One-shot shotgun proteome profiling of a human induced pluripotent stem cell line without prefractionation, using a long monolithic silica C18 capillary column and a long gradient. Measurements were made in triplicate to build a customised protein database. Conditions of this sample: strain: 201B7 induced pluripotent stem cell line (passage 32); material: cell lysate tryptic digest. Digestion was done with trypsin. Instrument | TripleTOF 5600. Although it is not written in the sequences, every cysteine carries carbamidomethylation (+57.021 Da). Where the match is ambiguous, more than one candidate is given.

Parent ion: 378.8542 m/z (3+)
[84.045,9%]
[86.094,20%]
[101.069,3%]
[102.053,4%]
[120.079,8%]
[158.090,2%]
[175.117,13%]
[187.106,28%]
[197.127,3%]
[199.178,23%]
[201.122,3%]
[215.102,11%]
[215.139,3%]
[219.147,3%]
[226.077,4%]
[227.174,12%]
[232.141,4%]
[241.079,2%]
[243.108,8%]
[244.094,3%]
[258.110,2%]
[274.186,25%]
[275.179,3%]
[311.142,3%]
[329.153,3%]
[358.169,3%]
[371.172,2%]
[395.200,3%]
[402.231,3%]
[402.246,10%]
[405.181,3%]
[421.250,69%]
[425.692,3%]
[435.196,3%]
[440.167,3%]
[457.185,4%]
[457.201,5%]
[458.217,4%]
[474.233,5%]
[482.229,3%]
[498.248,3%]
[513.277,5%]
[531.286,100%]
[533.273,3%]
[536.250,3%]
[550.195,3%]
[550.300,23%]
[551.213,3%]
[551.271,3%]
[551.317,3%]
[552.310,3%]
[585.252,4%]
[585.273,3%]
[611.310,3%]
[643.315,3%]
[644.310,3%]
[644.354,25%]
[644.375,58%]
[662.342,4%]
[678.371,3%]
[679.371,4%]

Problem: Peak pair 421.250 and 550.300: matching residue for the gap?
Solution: The two peaks differ by 129.050; this matches glutamate (E), residue mass 129.043.

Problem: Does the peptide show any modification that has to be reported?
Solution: Negative.

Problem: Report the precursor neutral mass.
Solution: 1133.541 Da, i.e. (m/z − 1.00728) × 3.

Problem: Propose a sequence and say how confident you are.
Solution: DVNQQEFVR
P(correct): 99%

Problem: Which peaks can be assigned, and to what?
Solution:
* 175.117 = y1
* 274.186 = y2
* 421.250 = y3
* 550.300 = y4
* 215.102 = b2
* 457.201 = b4
* 585.273 = b5
* 158.090 = y1-17
* 533.273 = y4-17
* 395.200 = y6-17^2
* 440.167 = b4-17
* 187.106 = a2
* 84.045 = imm(E-18)
* 101.069 = imm(Q)
* 120.079 = imm(F)

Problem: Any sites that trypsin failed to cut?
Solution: There are none.